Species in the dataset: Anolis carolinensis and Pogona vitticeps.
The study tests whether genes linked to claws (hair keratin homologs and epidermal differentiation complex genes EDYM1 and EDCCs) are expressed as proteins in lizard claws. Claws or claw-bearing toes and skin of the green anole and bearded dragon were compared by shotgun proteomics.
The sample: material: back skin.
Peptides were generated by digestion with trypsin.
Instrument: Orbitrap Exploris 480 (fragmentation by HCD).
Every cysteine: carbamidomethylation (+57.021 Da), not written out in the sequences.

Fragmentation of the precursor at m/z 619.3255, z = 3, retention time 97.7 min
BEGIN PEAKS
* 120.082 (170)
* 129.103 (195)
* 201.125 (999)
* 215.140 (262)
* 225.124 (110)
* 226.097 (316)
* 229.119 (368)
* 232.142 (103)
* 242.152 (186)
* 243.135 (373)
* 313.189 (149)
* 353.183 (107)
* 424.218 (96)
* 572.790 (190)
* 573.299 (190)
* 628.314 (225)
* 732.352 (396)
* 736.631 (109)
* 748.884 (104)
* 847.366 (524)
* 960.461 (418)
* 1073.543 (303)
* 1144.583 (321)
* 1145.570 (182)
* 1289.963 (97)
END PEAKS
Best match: DLIELQALIDSHFEGR, probability 0.90
Mods: none
Molecular formula: C82H130N22O27
Monoisotopic mass: 1854.9476 Da
Bond coverage: 7 of 15
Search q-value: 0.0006
Organism: Pogona vitticeps
Precursor neutral mass: 1854.955 Da
Interpreted peaks: imm F (120.082), a2 (201.125), int. IE-CO (215.140), int. IE-H2O (225.124), b2 (229.119), y2 (232.142), int. LQ (242.152), int. IE (243.135), int. LQA (313.189), y10(2+) (572.790), y11-NH3(2+) (628.314), y6 (732.352), y13-H2O(2+) (748.884), y7 (847.366), y8 (960.461), y9 (1073.543), y10 (1144.583)